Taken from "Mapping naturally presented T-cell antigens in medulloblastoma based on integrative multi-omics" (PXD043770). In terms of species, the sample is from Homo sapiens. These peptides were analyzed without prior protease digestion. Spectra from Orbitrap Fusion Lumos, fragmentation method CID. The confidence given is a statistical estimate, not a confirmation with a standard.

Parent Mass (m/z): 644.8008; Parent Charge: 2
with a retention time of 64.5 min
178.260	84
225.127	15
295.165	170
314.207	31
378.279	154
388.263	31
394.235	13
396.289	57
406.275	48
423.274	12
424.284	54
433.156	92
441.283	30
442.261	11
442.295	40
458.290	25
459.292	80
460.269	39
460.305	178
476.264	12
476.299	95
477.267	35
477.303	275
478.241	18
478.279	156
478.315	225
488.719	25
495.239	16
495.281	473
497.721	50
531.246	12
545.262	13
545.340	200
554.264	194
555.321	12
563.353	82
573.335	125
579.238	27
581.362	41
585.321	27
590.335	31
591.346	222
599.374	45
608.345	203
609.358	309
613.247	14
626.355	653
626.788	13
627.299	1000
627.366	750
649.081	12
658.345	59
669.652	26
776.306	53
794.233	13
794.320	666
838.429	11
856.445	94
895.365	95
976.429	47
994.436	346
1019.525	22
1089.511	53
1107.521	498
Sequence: TSEDPTYTVLY
Confidence in the match: 99%
Close rivals: none found
Elemental formula: C58H85N11O22
Mass error: -0.0 ppm
Share of listed intensity explained: 32%
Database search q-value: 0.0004
Observed mass: 1287.587 Da
Peak labels: b_7 (794.320) | b_10 (1107.521) | y_4 (495.281) | b_9 (994.436) | y_2 (295.165) | b_8 (895.365) | y_7 (856.445) | b_4 (433.156) | y_5 (658.345) | b_7-H2O (776.306) | b_10-H2O (1089.511) | b_9-H2O (976.429) | y_4-H2O (477.267) | internal TVL (314.207) | b_6-H2O (613.247) | y_3 (394.235) | y_7-H2O (838.429)